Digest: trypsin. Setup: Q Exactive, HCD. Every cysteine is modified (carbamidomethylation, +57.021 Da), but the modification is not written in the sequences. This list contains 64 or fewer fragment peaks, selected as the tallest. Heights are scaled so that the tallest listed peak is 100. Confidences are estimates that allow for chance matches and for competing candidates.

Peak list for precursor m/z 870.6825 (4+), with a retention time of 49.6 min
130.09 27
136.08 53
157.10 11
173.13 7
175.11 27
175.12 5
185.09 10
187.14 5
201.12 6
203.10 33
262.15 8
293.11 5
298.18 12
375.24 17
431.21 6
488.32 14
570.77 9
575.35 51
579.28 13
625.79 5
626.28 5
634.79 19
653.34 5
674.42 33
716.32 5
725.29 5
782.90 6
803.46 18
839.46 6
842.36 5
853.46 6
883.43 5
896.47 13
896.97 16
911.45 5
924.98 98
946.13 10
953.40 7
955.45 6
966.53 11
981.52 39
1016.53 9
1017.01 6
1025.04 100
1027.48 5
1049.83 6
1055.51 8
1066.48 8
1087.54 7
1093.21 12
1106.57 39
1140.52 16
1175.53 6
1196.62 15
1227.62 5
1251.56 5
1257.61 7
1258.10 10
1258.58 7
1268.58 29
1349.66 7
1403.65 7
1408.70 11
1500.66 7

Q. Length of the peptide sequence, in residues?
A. Residue count: 30.

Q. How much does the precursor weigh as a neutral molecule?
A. The calculation (m/z − 1.00728) × 4 returns 3478.701 Da.

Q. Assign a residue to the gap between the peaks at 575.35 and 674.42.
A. Observed 99.07, residue mass 99.07, matched to valine (V).

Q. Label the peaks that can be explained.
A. 175.12 -> y1 +R, 262.15 -> y2 +S, 375.24 -> y3 +I, 488.32 -> y4 +L, 575.35 -> y5 +S, 674.42 -> y6 +V, 803.46 -> y7 +E, 966.53 -> y8 +Y, 1196.62 -> y10 +TE, 1408.70 -> y12 +PD, 782.90 -> y13^2+ +R, 896.47 -> y15^2+ +NL, 924.98 -> y16^2+ +G, 981.52 -> y17^2+ +I, 1025.04 -> y18^2+ +S, 1106.57 -> y19^2+ +Y, 1227.62 -> y21^2+ +NQ, 1349.66 -> y23^2+ +ED, 1055.51 -> y27^3+, 1093.21 -> y28^3+ +I, 203.10 -> b2 +TT, 431.21 -> b4 +ID, 911.45 -> b8, 1140.52 -> b10 +DN, 570.77 -> b10^2+, 1268.58 -> b11 +Q, 634.79 -> b11^2+, 716.32 -> b12^2+ +Y, 1403.65 -> b24^2+, 1016.53 -> y18-NH3^2+, 185.09 -> b2-H2O, 298.18 -> b3-H2O, 1251.56 -> b11-NH3, 625.79 -> b11-H2O^2+, 626.28 -> b11-NH3^2+, 1500.66 -> b13-H2O, 175.11 -> a2, 173.13 -> int(SI-CO), 201.12 -> int(SI), 293.11 -> int(EY), 136.08 -> Imm-Y, 896.97 -> y15^2+ 13C

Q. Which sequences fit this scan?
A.
#1 TTIDLTHEDNQYSIGNLRPDTEYEVSLISR (0.99)